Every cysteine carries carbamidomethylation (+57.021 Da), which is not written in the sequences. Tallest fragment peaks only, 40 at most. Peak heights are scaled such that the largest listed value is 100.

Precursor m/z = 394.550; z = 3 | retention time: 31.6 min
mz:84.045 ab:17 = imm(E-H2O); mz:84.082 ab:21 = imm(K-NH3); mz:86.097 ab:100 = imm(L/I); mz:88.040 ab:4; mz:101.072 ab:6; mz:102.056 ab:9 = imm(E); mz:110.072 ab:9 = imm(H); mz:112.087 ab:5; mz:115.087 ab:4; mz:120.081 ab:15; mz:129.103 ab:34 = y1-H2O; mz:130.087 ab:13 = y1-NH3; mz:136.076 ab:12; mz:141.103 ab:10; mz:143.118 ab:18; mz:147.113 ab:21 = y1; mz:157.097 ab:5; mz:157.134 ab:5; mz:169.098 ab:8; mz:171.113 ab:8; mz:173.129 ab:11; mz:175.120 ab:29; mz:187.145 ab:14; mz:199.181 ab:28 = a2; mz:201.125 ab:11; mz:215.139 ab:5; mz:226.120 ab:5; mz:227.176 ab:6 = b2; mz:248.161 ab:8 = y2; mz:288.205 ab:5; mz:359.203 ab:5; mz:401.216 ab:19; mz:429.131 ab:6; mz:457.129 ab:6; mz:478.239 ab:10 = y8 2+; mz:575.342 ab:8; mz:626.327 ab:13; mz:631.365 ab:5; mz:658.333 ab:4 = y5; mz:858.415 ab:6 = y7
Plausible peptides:
1) LLPAEHCITK | high
Calculated mass: 1180.6274 Da
Bonds covered: 5 of 9
Order not shown by the fragments: A4-E5, H6-I8

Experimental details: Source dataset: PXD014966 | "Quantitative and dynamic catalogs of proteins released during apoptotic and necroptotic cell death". The sample comes from Homo sapiens. The study maps proteins released by human myeloid cells undergoing TNF-induced apoptosis or necroptosis using label-free proteomics in time-course experiments. These runs are total proteomes of cells treated with vehicle, a caspase inhibitor, or TNF plus a SMAC mimetic for 1 to 7 hours. Conditions of this sample: time: 1 h; method: label-free. Proteolysis: trypsin. Fragmented by HCD.